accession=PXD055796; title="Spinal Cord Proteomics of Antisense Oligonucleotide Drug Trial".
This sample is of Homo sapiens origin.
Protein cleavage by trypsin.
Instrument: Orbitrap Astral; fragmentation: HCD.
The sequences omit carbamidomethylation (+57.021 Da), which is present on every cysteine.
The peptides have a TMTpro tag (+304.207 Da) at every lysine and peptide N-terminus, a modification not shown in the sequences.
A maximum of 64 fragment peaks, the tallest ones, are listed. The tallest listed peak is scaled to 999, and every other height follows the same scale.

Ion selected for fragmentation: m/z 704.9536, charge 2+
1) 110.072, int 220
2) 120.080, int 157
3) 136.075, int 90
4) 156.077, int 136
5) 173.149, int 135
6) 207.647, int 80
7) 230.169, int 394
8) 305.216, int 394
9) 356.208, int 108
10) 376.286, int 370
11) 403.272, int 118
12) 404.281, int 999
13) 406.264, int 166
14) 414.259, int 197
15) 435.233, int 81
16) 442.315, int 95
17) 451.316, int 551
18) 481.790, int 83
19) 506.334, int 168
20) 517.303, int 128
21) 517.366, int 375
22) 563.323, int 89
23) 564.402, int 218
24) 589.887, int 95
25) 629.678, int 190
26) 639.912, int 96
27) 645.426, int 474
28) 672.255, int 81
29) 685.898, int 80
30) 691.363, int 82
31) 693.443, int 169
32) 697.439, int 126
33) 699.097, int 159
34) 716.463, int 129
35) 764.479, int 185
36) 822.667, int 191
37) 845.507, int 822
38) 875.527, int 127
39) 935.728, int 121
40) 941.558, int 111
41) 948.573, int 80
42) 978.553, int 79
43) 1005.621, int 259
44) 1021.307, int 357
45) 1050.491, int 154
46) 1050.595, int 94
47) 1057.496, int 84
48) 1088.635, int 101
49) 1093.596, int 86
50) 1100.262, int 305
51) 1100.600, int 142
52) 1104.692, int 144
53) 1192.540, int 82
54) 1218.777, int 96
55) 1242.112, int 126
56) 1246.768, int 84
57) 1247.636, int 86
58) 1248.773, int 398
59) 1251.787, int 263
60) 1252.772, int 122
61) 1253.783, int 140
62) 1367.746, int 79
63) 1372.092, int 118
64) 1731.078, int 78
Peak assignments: [(451.32, "y1 +K"), (564.40, "y2 +L"), (693.44, "y3 +E"), (764.48, "y4 +A"), (1005.62, "y6 +LQ"), (404.28, "b1 +V"), (517.37, "b2 +L"), (645.43, "b3 +Q"), (716.46, "b4 +A"), (845.51, "b5 +E"), (875.53, "y5-NH3"), (941.56, "b6-NH3"), (376.29, "a1"), (305.22, "whole tag")]
Call: VLQAELK
Confidence in the match: 0.99
Not ruled out: -
Modifications: only the fixed ones | Monoisotopic mass: 1407.8946 Da | Bond coverage: 6 of 6 | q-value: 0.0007 | Source protein: Acetyl-CoA carboxylase 1 (ACACA, Q13085) | Organism: Homo sapiens | Measured neutral mass: 1407.893 Da | Residues the ladder does not order: none